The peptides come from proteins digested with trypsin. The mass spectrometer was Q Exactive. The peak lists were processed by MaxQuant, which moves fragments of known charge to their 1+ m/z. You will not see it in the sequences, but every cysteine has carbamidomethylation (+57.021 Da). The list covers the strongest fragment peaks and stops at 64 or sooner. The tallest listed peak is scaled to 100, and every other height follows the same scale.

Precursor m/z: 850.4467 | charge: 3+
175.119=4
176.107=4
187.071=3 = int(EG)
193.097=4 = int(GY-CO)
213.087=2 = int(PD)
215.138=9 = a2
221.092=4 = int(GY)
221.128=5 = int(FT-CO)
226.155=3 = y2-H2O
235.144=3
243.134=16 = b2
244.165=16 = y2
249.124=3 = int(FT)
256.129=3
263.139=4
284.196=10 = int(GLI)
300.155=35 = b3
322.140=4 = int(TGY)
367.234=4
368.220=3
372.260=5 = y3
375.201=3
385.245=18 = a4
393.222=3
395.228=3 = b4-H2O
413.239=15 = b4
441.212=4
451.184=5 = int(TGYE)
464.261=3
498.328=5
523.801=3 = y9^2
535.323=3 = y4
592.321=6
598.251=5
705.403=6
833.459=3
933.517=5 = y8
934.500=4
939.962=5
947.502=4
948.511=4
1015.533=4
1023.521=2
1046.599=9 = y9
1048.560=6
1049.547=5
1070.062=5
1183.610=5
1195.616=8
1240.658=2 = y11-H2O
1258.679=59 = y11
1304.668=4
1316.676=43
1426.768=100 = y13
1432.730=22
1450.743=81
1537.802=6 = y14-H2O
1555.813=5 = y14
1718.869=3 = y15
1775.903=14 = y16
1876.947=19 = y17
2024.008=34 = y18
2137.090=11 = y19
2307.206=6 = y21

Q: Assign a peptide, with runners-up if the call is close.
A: LEGLIFTGYEPAPDLGNNIYKPK
Probability correct: 99%

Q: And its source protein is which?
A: Secreted protein (NEMVEDRAFT_v1g244126, A7SBG0), residues 215 to 237.

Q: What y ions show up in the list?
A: y2, y3, y4, y8, y9, y11, y13, y14, y15, y16, y17, y18, y19 and y21.

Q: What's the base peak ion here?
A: m/z 1426.768 is y13: the last 13 residues (PAPDLGNNIYKPK), charge 1+.

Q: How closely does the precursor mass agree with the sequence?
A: The theoretical value, m/z 850.4477, yields a relative error of -1.2 ppm.